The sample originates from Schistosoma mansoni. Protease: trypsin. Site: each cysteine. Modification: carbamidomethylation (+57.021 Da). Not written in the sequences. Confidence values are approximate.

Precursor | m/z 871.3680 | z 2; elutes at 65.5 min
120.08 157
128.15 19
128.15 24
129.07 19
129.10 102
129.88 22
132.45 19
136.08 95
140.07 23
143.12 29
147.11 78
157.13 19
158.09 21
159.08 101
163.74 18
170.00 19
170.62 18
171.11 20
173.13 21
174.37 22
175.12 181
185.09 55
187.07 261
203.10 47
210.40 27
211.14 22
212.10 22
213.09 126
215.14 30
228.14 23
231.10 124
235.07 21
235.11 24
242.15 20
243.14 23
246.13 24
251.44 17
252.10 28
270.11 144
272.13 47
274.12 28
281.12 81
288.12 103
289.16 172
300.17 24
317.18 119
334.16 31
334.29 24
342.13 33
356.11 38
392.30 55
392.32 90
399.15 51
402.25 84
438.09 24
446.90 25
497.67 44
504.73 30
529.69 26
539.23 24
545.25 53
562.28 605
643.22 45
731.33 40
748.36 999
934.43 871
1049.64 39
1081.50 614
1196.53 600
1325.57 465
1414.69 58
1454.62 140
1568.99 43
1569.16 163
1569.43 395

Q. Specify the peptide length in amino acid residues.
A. 13 residues.

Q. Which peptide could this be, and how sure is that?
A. GETEEDFWWCINR
ID confidence: secure

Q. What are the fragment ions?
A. 120.08 is imm(F), 158.09 is y1-NH3, 159.08 is a2, 175.12 is y1, 187.07 is b2, 203.10 is int. ET-CO, 213.09 is int. ET-H2O, 228.14 is int. IN, 231.10 is int. ET, 246.13 is int. CI-CO, 270.11 is b3-H2O, 272.13 is y2-NH3, 274.12 is int. CI, 288.12 is b3, 289.16 is y2, 334.16 is int. FW, 399.15 is b4-H2O, 402.25 is y3, 545.25 is y4-NH3, 562.28 is y4, 643.22 is b6-H2O, 731.33 is y5-NH3, 748.36 is y5, 934.43 is y6, 1081.50 is y7, 1196.53 is y8, 1325.57 is y9, 1454.62 is y10

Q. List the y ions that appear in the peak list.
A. y1, y2, y3, y4, y5, y6, y7, y8, y9 and y10.

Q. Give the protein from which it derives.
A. Adenosylhomocysteinase (A0A3Q0KJH3), residues 249 to 261 (not unique: other genes encoding it, 1).